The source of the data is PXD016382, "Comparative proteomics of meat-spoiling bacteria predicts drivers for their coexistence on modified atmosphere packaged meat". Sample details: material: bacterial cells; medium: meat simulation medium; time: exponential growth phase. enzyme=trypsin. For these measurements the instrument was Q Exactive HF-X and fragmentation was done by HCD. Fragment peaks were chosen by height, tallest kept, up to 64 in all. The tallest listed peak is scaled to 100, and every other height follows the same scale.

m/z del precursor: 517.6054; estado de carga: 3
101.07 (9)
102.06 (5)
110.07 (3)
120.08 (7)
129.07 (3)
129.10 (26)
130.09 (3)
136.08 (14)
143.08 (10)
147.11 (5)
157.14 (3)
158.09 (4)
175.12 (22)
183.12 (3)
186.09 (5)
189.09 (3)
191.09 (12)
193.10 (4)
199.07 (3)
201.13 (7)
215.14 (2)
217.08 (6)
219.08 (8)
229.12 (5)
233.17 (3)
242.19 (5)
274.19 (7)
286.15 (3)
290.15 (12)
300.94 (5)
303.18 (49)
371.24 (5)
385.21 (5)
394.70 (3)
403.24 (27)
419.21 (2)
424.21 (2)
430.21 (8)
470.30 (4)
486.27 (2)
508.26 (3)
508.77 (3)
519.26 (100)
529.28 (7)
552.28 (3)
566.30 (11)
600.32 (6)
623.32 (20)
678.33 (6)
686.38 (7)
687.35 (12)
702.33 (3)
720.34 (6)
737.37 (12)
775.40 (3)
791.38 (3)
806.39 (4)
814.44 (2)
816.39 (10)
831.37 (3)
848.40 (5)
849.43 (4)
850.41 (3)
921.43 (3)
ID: LKEVSEQNGYIDR
Confidence: 99%
Also possible: none found
Elemental formula: C66H107N19O24
Calculated mass: 1549.7736 Da
Backbone bonds with an ion: 9 of 12
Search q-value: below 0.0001
Stretches of unproven order: L1-K2, E3-V4, S5-E6
Annotation:
101.07 (9) (Imm-Q)
102.06 (5) (Imm-E)
110.07 (3) (?)
120.08 (7) (?)
129.07 (3) (?)
129.10 (26) (?)
130.09 (3) (?)
136.08 (14) (Imm-Y)
143.08 (10) (?)
147.11 (5) (?)
157.14 (3) (?)
158.09 (4) (y1-NH3)
175.12 (22) (y1)
183.12 (3) (?)
186.09 (5) (?)
189.09 (3) (?)
191.09 (12) (?)
193.10 (4) (?)
199.07 (3) (?)
201.13 (7) (?)
215.14 (2) (?)
217.08 (6) (?)
219.08 (8) (?)
229.12 (5) (?)
233.17 (3) (?)
242.19 (5) (b2)
274.19 (7) (?)
286.15 (3) (?)
290.15 (12) (y2)
300.94 (5) (?)
303.18 (49) (?)
371.24 (5) (?)
385.21 (5) (?)
394.70 (3) (?)
403.24 (27) (y3)
419.21 (2) (?)
424.21 (2) (y7-H2O++)
430.21 (8) (?)
470.30 (4) (b4)
486.27 (2) (?)
508.26 (3) (?)
508.77 (3) (?)
519.26 (100) (?)
529.28 (7) (?)
552.28 (3) (?)
566.30 (11) (y4)
600.32 (6) (?)
623.32 (20) (y5)
678.33 (6) (?)
686.38 (7) (b6)
687.35 (12) (?)
702.33 (3) (?)
720.34 (6) (y6-NH3)
737.37 (12) (y6)
775.40 (3) (?)
791.38 (3) (?)
806.39 (4) (?)
814.44 (2) (b7)
816.39 (10) (?)
831.37 (3) (?)
848.40 (5) (y7-NH3)
849.43 (4) (?)
850.41 (3) (?)
921.43 (3) (?)